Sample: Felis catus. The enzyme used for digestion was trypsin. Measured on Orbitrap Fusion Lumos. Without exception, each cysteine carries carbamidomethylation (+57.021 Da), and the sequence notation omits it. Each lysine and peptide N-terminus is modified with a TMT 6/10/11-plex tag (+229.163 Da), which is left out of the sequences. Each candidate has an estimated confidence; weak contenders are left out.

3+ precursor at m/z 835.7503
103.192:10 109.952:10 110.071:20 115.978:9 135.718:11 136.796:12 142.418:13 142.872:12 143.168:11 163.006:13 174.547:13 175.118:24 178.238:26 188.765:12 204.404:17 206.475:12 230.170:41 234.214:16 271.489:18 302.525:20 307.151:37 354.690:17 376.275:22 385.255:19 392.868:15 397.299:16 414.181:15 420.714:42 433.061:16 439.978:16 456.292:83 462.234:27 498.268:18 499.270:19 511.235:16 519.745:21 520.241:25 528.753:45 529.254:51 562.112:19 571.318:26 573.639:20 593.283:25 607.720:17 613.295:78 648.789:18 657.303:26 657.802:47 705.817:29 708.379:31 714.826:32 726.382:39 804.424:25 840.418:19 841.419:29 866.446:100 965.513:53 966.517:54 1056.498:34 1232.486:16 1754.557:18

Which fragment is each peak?
y1+ (175.12) | y3+ (385.26) | y4+ (456.29) | y5+ (571.32) | y6+ (708.38) | y6++ (354.69) | y8+ (866.45) | y9+ (965.51) | b2+ (498.27) | b3+ (613.30) | b3++ (307.15) | b4+ (726.38) | b5+ (840.42) | b5++ (420.71) | b7+ (1056.50) | b7++ (528.75) | b9++ (657.30) | b6-H2O++ (462.23) | b7-H2O++ (519.75) | b7-NH3++ (520.24) | b9-NH3++ (648.79) | b10-NH3++ (705.82) | imm(H) (110.07) | cleaved tag (230.17) | b7++ 13C (529.25) | y9+ 13C (966.52)

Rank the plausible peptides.
1) MHDLNTDQENLVGTHDAPIR	near certain, 99%

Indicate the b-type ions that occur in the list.
b2, b3, b4, b5, b7 and b9.

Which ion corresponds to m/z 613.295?
m/z 613.295 is b3+: the first 3 residues (MHD), charge 1+.

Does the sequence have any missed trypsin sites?
None present.